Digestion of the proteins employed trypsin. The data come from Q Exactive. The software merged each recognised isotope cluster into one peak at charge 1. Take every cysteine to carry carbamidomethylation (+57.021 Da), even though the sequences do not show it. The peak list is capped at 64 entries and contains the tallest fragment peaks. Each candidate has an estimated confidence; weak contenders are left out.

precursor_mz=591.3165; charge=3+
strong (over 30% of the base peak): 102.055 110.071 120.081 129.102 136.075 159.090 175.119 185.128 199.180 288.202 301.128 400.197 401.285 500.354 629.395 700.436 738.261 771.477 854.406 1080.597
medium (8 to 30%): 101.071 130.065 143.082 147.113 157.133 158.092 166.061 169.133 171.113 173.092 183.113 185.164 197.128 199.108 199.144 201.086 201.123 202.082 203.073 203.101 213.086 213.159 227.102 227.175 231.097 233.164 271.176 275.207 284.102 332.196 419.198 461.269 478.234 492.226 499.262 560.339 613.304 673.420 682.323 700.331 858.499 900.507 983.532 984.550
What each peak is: 102.06 E immonium; 110.07 H immonium; 136.08 Y immonium; 143.08 internal AA; 158.09 y1-NH3; 173.09 internal AT; 175.12 y1; 185.16 internal VL-CO; 199.14 internal VV; 199.18 internal LL-CO; 201.09 internal EA; 202.08 internal NS; 203.10 internal TE-CO; 213.09 internal TE-H2O; 213.16 internal VL; 227.18 internal LL; 231.10 internal TE; 271.18 y2-NH3; 288.20 y2; 301.13 b2; 400.20 b3; 401.29 y3; 492.23 b9-H2O²⁺; 499.26 b4; 500.35 y4; 613.30 b5; 629.40 y5; 682.32 b6-H2O; 700.33 b6; 700.44 y6; 771.48 y7; 854.41 b8-H2O; 900.51 y8; 984.55 y9-NH3
Proposed peptide: YHVVNSATEAAEVLLR, 99%
Mass error: +0.7 ppm | Matched intensity: 63% | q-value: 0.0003 | From protein: CCT-beta (DASC09_006810, A0AAV5QFC1) | Location: 495-510 | Observed mass: 1770.928 Da